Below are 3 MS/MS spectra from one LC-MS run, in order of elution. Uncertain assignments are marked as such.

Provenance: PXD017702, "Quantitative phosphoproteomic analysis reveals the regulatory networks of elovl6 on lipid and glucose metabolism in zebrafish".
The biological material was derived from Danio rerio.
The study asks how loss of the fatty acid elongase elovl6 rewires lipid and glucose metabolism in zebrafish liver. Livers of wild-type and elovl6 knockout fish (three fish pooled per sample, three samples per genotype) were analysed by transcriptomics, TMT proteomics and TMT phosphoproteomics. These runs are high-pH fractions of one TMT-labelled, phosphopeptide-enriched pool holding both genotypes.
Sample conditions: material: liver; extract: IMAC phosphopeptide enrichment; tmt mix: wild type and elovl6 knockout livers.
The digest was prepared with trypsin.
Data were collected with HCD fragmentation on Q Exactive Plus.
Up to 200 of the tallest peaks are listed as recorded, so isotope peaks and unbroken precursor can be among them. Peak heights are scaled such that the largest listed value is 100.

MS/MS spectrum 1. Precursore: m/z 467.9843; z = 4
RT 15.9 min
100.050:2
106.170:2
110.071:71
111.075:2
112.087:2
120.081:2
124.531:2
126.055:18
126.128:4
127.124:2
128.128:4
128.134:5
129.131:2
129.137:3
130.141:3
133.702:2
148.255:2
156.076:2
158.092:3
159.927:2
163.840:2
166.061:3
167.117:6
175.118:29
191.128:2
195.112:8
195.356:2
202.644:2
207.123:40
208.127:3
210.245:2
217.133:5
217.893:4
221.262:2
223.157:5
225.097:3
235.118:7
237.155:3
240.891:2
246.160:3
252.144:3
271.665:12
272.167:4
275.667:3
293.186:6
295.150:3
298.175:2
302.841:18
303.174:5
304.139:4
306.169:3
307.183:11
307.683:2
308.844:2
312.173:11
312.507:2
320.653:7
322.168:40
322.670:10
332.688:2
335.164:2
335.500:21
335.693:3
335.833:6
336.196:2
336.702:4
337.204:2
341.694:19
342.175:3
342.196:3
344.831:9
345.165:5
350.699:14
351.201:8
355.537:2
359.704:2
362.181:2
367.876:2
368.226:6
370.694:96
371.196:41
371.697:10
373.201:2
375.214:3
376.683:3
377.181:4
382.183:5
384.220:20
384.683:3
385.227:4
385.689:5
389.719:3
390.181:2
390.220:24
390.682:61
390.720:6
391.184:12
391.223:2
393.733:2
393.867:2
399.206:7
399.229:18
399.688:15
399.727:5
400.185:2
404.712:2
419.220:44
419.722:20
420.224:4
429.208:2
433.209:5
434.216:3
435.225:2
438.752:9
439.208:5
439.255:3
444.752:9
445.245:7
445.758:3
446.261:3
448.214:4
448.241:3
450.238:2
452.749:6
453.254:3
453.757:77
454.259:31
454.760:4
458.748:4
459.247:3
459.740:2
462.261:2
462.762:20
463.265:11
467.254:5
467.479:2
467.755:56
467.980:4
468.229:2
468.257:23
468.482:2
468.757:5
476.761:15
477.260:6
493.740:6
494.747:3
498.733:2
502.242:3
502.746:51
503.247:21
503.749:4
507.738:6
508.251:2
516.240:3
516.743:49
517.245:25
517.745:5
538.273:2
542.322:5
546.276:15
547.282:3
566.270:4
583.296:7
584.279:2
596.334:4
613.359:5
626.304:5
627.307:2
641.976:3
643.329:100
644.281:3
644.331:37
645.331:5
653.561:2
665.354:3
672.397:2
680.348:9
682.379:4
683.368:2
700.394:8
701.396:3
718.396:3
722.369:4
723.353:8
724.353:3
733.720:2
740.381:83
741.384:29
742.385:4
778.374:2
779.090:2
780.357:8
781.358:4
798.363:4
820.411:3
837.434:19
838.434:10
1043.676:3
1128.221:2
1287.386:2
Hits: {"[TMT6plex]-RSS[Phospho]ASPHPPPFSHR": "75%", "[TMT6plex]-RS[Phospho]SASPHPPPFSHR": "20%"}
Same sequence; the site is what is uncertain.
Assigned peaks for the leading candidate:
| m/z | ion |
|---|---|
| 110.071 | imm(H) |
| 111.075 | imm(H) 13C |
| 112.087 | imm(R-NH3) |
| 120.081 | imm(F) |
| 126.128 | tag reporter |
| 127.124 | tag reporter |
| 128.128 | tag reporter |
| 128.134 | tag reporter |
| 129.131 | tag reporter |
| 129.137 | tag reporter |
| 130.141 | tag reporter |
| 158.092 | y1-NH3 |
| 167.117 | int. PP-CO |
| 175.118 | y1 |
| 195.112 | int. PP |
| 207.123 | int. PH-CO |
| 208.127 | int. PH-CO 13C |
| 225.097 | int. SH |
| 235.118 | int. PH |
| 237.155 | b2++ |
| 271.665 | b3-H3PO4++ |
| 272.167 | b3-H3PO4++ 13C |
| 295.150 | y2-NH3 |
| 307.183 | b4-H3PO4++ |
| 307.683 | b4-H3PO4++ 13C |
| 312.173 | y2 |
| 320.653 | b3++ |
| 322.168 | y5++ |
| 322.670 | y5++ 13C |
| 344.831 | b7+++ |
| 345.165 | b7+++ 13C |
| 350.699 | b5-H3PO4++ |
| 351.201 | b5-H3PO4++ 13C |
| 362.181 | y6-NH3++ |
| 370.694 | y6++ |
| 371.196 | y6++ 13C |
| 371.697 | y6++ 13C2 |
| 377.181 | b8+++ |
| 382.183 | y3-NH3 |
| 390.682 | b5-H2O++ |
| 391.184 | b5-H2O++ 13C |
| 399.206 | y3 |
| 399.229 | b6-H3PO4++ |
| 399.688 | b5++ |
| 399.727 | b6-H3PO4++ 13C |
| 400.185 | b5++ 13C |
| 419.220 | y7++ |
| 419.722 | y7++ 13C |
| 420.224 | y7++ 13C2 |
| 439.208 | b6-H2O++ |
| 448.214 | b6++ |
| 467.980 | parent++++ |
| 468.229 | parent++++ 13C |
| 468.482 | parent++++ 13C2 |
| 507.738 | b7-H2O++ |
| 516.743 | b7++ |
| 517.245 | b7++ 13C |
| 517.745 | b7++ 13C2 |
| 542.322 | b3-H3PO4 |
| 546.276 | y4 |
| 547.282 | y4 13C |
| 566.270 | int. PPFSH |
| 613.359 | b4-H3PO4 |
| 626.304 | y5-NH3 |
| 627.307 | y5-NH3 13C |
| 643.329 | y5 |
| 644.331 | y5 13C |
| 645.331 | y5 13C2 |
| 700.394 | b5-H3PO4 |
| 701.396 | b5-H3PO4 13C |
| 722.369 | y6-H2O |
| 723.353 | y6-NH3 |
| 724.353 | y6-NH3 13C |
| 740.381 | y6 |
| 741.384 | y6 13C |
| 742.385 | y6 13C2 |
| 780.357 | b5-H2O |
| 781.358 | b5-H2O 13C |
| 798.363 | b5 |
| 820.411 | y7-NH3 |
| 837.434 | y7 |
| 838.434 | y7 13C |

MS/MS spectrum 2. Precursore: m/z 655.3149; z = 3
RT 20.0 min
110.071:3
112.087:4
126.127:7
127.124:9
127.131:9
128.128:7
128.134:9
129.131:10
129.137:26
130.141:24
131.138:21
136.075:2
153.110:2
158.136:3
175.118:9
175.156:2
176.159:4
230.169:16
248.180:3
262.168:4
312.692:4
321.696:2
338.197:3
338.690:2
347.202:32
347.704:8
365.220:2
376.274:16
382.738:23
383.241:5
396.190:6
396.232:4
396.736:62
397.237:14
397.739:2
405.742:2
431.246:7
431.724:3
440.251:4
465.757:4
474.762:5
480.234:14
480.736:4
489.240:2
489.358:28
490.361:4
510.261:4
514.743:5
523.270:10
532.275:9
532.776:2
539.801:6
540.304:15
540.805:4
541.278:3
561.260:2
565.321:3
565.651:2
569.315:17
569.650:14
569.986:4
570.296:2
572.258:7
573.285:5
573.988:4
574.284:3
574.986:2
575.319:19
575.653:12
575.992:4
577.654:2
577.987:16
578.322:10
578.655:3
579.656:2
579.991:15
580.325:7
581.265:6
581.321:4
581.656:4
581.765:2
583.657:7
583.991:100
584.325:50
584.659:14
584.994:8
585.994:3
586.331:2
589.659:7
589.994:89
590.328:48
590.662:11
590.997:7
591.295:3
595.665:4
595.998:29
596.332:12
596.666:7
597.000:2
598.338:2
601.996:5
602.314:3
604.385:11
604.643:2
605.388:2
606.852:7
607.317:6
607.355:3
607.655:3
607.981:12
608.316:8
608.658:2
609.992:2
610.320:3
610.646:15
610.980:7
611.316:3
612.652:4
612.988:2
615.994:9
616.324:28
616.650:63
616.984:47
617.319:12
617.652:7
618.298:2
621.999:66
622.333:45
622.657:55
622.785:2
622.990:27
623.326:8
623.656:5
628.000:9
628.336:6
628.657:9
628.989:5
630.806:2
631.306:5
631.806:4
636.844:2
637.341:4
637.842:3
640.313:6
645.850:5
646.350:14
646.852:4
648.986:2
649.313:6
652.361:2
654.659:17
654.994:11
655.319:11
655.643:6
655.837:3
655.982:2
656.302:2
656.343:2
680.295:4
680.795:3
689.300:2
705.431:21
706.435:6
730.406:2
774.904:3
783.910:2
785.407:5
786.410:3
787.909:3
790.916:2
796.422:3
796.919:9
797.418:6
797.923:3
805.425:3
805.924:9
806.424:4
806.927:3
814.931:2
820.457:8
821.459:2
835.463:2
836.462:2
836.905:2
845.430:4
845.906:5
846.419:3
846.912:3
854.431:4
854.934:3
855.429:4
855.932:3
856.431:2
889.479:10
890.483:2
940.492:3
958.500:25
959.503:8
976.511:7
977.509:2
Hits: {"[TMT6plex]-HRTS[Phospho]VSS[Phospho]DTDLK[TMT6plex]": "90%", "[TMT6plex]-HRTS[Phospho]VS[Phospho]SDTDLK[TMT6plex]": "5%"}
Same sequence; the site is what is uncertain.
Modifications: a TMT 6/10/11-plex tag on the N-terminus, phosphorylation on S4, phosphorylation on S7 and a TMT 6/10/11-plex tag on K12
Cleavages seen: 9 of 11
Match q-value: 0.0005
Assigned peaks for the leading candidate:
| m/z | ion |
|---|---|
| 110.071 | imm(H) |
| 112.087 | imm(R-NH3) |
| 126.127 | tag reporter |
| 127.124 | tag reporter |
| 127.131 | tag reporter |
| 128.128 | tag reporter |
| 128.134 | tag reporter |
| 129.131 | tag reporter |
| 129.137 | tag reporter |
| 130.141 | tag reporter |
| 131.138 | tag reporter |
| 230.169 | whole tag |
| 262.168 | b2++ |
| 312.692 | b3++ |
| 347.202 | b4-H3PO4++ |
| 347.704 | b4-H3PO4++ 13C |
| 376.274 | y1 |
| 396.190 | b4++ |
| 396.736 | b5-H3PO4++ |
| 397.237 | b5-H3PO4++ 13C |
| 397.739 | b5-H3PO4++ 13C2 |
| 440.251 | b6-H3PO4++ |
| 480.234 | b6-H2O++ |
| 480.736 | b6-H2O++ 13C |
| 489.240 | b6++ |
| 489.358 | y2 |
| 490.361 | y2 13C |
| 581.265 | b8-H3PO4++ |
| 581.765 | b8-H3PO4++ 13C |
| 604.385 | y3 |
| 605.388 | y3 13C |
| 622.657 | parent-H3PO4+++ |
| 622.990 | parent-H3PO4+++ 13C |
| 623.326 | parent-H3PO4+++ 13C2 |
| 623.656 | parent-H3PO4+++ 13C3 |
| 649.313 | parent-H2O+++ |
| 689.300 | b10-H3PO4++ |
| 705.431 | y4 |
| 706.435 | y4 13C |
| 820.457 | y5 |
| 821.459 | y5 13C |
| 889.479 | y6-H3PO4 |
| 890.483 | y6-H3PO4 13C |
| 976.511 | y7-H3PO4 |
| 977.509 | y7-H3PO4 13C |

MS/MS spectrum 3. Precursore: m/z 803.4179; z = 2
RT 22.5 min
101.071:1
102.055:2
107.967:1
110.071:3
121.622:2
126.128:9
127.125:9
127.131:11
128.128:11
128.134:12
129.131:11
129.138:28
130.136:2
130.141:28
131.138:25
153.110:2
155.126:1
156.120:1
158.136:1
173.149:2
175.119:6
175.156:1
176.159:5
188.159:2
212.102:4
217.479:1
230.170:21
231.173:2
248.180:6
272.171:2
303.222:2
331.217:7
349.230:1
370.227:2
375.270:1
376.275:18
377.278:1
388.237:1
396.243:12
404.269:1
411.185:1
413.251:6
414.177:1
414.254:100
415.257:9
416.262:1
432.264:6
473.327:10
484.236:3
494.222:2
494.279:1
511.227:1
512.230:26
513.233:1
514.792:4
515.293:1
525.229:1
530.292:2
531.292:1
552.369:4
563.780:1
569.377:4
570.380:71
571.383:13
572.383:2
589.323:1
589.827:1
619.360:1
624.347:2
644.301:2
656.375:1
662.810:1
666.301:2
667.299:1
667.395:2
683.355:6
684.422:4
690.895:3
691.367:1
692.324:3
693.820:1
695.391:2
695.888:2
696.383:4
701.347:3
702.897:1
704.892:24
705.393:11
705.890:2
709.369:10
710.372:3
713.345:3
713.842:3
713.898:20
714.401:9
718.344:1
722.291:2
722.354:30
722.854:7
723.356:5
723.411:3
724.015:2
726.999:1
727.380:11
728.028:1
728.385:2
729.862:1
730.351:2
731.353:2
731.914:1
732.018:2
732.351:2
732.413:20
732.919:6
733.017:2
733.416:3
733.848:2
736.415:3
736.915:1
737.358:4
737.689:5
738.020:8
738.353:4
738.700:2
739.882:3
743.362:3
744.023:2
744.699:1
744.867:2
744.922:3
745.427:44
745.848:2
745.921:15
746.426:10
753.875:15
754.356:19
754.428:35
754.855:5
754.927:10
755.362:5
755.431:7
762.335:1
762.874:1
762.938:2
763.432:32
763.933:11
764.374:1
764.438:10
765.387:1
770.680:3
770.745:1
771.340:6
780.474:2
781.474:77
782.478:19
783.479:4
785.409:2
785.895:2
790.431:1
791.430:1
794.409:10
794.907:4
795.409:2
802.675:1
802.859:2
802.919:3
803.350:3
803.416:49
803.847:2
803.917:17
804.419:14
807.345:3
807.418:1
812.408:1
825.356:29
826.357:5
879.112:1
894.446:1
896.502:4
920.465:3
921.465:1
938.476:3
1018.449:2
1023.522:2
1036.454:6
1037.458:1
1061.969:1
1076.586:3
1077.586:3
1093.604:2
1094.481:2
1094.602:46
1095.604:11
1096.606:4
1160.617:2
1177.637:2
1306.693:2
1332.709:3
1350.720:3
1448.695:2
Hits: {"[TMT6plex]-TT[Phospho]PTDPNPPK[TMT6plex]": "99%"}
Modifications: a TMT 6/10/11-plex tag on the N-terminus, phosphorylation on T2 and a TMT 6/10/11-plex tag on K10
Cleavages seen: 8 of 9
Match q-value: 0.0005
Assigned peaks:
| m/z | ion |
|---|---|
| 126.128 | tag reporter |
| 127.125 | tag reporter |
| 127.131 | tag reporter |
| 128.128 | tag reporter |
| 128.134 | tag reporter |
| 129.131 | tag reporter |
| 129.138 | tag reporter |
| 130.136 | tag reporter |
| 130.141 | tag reporter |
| 131.138 | tag reporter |
| 212.102 | int. PN |
| 230.170 | whole tag |
| 231.173 | whole tag 13C |
| 303.222 | a1 |
| 331.217 | b1 |
| 376.275 | y1 |
| 377.278 | y1 13C |
| 411.185 | int. PTDP |
| 414.254 | b2-H3PO4 |
| 415.257 | b2-H3PO4 13C |
| 416.262 | b2-H3PO4 13C2 |
| 473.327 | y2 |
| 484.236 | a2 |
| 494.222 | b2-H2O |
| 512.230 | b2 |
| 513.233 | b2 13C |
| 525.229 | int. PTDPN |
| 552.369 | y3-H2O |
| 570.380 | y3 |
| 571.383 | y3 13C |
| 572.383 | y3 13C2 |
| 589.323 | y9-H3PO4++ |
| 589.827 | y9-H3PO4++ 13C |
| 667.395 | y4-NH3 |
| 684.422 | y4 |
| 692.324 | b4-H2O |
| 727.380 | b5-H3PO4 |
| 728.385 | b5-H3PO4 13C |
| 754.428 | parent-H3PO4++ |
| 754.927 | parent-H3PO4++ 13C |
| 755.431 | parent-H3PO4++ 13C2 |
| 781.474 | y5 |
| 782.478 | y5 13C |
| 783.479 | y5 13C2 |
| 794.409 | parent-H2O++ |
| 794.907 | parent-H2O++ 13C |
| 795.409 | parent-H2O++ 13C2 |
| 803.416 | parent++ |
| 803.917 | parent++ 13C |
| 804.419 | parent++ 13C2 |
| 807.345 | b5-H2O |
| 825.356 | b5 |
| 826.357 | b5 13C |
| 896.502 | y6 |
| 938.476 | b7-H3PO4 |
| 1018.449 | b7-H2O |
| 1036.454 | b7 |
| 1037.458 | b7 13C |
| 1076.586 | y8-H2O |
| 1077.586 | y8-H2O 13C |
| 1094.602 | y8 |
| 1095.604 | y8 13C |
| 1096.606 | y8 13C2 |
| 1177.637 | y9-H3PO4 |